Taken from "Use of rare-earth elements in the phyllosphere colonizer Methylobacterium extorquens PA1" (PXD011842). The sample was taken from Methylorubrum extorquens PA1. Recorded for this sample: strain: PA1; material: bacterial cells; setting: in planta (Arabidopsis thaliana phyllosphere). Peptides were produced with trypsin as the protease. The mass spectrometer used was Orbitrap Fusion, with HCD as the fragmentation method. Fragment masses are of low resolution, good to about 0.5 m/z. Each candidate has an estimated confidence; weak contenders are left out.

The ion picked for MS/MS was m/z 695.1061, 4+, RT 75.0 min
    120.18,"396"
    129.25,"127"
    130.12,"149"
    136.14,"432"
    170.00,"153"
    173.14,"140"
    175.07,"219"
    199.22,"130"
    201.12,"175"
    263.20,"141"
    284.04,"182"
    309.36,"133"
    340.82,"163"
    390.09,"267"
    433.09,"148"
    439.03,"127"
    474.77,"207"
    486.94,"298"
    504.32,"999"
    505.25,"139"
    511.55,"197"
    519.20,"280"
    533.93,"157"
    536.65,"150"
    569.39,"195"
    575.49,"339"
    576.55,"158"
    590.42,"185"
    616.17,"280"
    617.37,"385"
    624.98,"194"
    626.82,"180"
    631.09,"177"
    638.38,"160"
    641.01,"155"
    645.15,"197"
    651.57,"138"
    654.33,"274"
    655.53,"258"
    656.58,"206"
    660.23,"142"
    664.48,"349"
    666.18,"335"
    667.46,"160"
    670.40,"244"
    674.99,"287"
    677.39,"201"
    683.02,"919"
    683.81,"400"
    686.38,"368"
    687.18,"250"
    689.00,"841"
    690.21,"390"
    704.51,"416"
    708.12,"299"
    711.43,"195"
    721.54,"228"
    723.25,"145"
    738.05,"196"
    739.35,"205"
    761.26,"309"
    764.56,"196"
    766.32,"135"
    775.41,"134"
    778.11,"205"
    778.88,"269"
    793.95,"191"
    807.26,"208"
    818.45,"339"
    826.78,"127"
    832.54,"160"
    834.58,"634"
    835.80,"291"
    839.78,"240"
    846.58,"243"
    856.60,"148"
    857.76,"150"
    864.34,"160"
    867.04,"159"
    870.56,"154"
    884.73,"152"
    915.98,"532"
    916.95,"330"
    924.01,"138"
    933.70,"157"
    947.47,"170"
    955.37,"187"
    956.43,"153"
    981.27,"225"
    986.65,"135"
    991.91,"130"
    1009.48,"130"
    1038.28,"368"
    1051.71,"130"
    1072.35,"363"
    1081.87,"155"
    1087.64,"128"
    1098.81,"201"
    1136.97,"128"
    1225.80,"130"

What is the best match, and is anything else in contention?
#1 FDLGVSFADRHPVILYEGGSLNSQR, probability 99%

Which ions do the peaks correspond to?
ion	m/z
y(1) +R	175.07
y(3) +SQ	390.09
y(4) +N	504.32
y(5) +L	617.37
y(5)++	309.36
y(6) +S	704.51
y(7) +G	761.26
y(8) +G	818.45
y(9) +E	947.47
b(2) +FD	263.20
b(7)	766.32
b(13)++	721.54
b(14)++ +I	778.11
b(15)++ +L	834.58
b(16)++ +Y	915.98
immonium F	120.18
immonium Y	136.14
y(4) iso1	505.25

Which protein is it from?
Uncharacterized protein (KEC54_06325, A0AAX3WI12), residues 133 to 157 (not unique: other genes encoding it, 1).

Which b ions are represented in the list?
b2, b7, b13, b14, b15 and b16.

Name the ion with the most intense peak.
You are looking at y(4) at m/z 504.32, which corresponds to the last 4 residues (NSQR), charge 1+.